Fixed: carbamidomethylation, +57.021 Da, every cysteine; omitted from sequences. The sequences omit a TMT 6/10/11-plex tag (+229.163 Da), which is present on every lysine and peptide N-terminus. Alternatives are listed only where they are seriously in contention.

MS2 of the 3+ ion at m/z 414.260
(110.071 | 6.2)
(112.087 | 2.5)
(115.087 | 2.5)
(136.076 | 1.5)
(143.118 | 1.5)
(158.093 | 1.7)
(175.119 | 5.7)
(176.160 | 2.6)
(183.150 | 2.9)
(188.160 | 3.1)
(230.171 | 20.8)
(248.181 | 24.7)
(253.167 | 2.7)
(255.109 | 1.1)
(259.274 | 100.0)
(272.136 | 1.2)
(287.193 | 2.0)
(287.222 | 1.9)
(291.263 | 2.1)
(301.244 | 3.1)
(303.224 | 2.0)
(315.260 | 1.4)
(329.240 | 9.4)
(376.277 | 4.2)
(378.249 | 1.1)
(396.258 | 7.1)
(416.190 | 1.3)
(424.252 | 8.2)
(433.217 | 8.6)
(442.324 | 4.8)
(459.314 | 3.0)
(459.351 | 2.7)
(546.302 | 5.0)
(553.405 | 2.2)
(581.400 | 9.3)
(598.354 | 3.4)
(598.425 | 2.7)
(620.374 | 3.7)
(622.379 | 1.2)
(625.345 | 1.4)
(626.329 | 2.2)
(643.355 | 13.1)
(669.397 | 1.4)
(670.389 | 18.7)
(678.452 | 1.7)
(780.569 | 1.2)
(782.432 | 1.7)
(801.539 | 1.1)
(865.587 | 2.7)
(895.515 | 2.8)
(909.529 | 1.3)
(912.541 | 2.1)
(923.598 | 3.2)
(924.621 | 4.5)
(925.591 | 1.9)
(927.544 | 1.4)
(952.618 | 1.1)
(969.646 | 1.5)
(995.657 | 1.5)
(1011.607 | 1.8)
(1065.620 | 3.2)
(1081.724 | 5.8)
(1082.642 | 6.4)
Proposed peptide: VLRPLGSNR
Estimated probability: 0.99
Runners-up: nothing close
Modifications: only the fixed ones; Chemical formula: C51[13C]4H98N17[15N]O14; Calculated monoisotopic mass: 1239.7614 Da; Protein match: Spore coat polysaccharide biosynthesis protein SpsF (spsF, P39626); Protein positions: 21-29; Measured neutral mass: 1239.758 Da; Stretches of unproven order: none
Marked peaks: imm. R-NH3 (112.087), y1-NH3 (158.093), y1 (175.119), intact tag (230.171), y2-NH3 (272.136), a1 (301.244), b1 (329.240), y4-NH3 (416.190), y4 (433.217), b2 (442.324), y5 (546.302), b3-NH3 (581.400), b3 (598.425), y6-H2O (625.345), y6-NH3 (626.329), y6 (643.355), b4-NH3 (678.452), y7-NH3 (782.432), b6 (865.587), y8-NH3 (895.515), y8 (912.541), a7 (924.621), b7 (952.618)

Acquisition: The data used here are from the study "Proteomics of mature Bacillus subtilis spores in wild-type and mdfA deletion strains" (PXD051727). organism=Bacillus subtilis PY79. The protease here was trypsin. Analysis was carried out on Orbitrap Fusion.